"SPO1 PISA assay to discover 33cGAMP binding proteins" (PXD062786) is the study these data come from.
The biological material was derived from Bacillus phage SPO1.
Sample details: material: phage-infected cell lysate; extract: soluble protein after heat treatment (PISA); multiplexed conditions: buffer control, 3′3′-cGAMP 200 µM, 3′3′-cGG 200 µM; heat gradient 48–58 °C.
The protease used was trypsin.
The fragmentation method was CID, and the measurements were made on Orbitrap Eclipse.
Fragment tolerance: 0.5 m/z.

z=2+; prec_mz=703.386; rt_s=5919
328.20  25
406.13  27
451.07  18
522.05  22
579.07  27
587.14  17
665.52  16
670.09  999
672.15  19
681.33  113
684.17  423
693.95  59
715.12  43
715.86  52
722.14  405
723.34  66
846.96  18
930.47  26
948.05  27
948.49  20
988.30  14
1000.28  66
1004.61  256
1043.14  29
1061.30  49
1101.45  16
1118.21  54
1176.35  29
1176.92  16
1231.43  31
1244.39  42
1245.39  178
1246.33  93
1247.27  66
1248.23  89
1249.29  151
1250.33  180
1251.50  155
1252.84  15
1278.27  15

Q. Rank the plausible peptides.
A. (tmtpro)-TYDYTIGIR, probability 0.99

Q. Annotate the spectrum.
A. {"406.13": "b1", "684.17": "b3", "722.14": "y6", "1000.28": "y8", "1061.30": "b6", "1118.21": "b7", "1231.43": "b8"}

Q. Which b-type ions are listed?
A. b1, b3, b6, b7 and b8.

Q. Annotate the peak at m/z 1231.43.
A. m/z 1231.43: b8, the first 8 residues (TYDYTIGI), charge 1+.

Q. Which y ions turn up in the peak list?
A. y6 and y8.